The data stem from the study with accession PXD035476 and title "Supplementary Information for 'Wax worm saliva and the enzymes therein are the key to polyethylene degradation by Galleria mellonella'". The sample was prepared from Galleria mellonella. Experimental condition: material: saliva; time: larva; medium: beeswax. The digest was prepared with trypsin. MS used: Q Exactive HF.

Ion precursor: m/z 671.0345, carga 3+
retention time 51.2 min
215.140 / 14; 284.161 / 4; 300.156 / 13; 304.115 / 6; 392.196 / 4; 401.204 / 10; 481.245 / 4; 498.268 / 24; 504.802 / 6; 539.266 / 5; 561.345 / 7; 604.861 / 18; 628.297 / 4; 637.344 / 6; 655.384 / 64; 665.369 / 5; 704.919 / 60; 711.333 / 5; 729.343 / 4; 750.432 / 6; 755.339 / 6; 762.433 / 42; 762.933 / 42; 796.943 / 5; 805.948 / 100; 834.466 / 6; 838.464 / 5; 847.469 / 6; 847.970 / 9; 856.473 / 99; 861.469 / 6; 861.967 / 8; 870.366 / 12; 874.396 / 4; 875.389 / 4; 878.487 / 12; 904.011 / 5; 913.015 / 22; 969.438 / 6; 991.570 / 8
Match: GELTSDVTSLIQIRPPER
Probability correct: 99%
PTMs: none; Elemental formula: C86H147N25O30; Precursor mass error: +3.5 ppm; Stretches of unproven order: G1-E2, I11-R14, P16-R18
Fragment assignments:
215.140	internal-LT
300.156	b3
304.115	internal-TSD
401.204	b4
481.245	y4-17
498.268	y4
504.802	y8(2+)
561.345	y9(2+)
604.861	y10(2+)
637.344	y5-17
655.384	y11(2+)
704.919	y12(2+)
750.432	y6-17
762.433	y13(2+)
762.933	y13(2+) 13C
796.943	b15-18(2+)
805.948	b15(2+)
847.469	y15-18(2+)
847.970	y15-18(2+) 13C
856.473	y15(2+)
878.487	y7-17
904.011	y16-18(2+)
913.015	y16(2+)
991.570	y8-17